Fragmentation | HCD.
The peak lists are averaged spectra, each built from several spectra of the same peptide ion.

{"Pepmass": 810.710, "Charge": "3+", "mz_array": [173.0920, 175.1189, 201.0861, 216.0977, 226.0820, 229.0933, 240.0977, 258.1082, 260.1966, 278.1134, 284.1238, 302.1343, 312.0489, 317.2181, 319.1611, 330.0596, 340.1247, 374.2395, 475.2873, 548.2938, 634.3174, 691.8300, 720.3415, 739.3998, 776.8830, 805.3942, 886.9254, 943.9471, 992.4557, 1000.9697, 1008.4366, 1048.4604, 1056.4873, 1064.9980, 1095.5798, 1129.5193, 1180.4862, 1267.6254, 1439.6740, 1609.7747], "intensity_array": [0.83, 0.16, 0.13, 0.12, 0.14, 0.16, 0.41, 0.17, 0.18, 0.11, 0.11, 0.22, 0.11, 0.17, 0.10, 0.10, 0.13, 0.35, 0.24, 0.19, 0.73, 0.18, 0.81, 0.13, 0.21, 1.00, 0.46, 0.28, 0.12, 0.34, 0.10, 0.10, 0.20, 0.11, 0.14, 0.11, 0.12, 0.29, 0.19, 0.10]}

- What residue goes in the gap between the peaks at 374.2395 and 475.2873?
  Gap: 101.0478 | Match: threonine (T) | Residue mass: 101.0477

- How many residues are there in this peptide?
  23 residues in total.

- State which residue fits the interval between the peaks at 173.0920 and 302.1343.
  The difference is 129.0423, which corresponds to glutamate (E), residue mass 129.0426.

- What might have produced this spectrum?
  TAEQNNYGIGN[+0.9840]GDRAETYTGGLK
Certainty: 0.99
Alternatives: none

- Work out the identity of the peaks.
  b2 (173.09), AE internal (201.09), TGG internal (216.10), NN internal (229.09), EQ-H2O internal (240.10), EQ internal (258.11), y2 (260.20), NY internal (278.11), b3-H2O (284.12), b3 (302.13), y3 (317.22), y4 (374.24), y5 (475.29), y10(2+) (548.29), y12(2+) (634.32), y13(2+) (691.83), y14(2+) (720.34), y7 (739.40), y15(2+) (776.88), y16(2+) (805.39), y17(2+) (886.93), y18(2+) (943.95), y19-NH3(2+) (992.46), y19(2+) (1000.97), b10 (1048.46), y20-NH3(2+) (1056.49), y20(2+) (1065.00), y10 (1095.58), y21(2+) (1129.52), y12 (1267.63), y14 (1439.67), y16 (1609.77)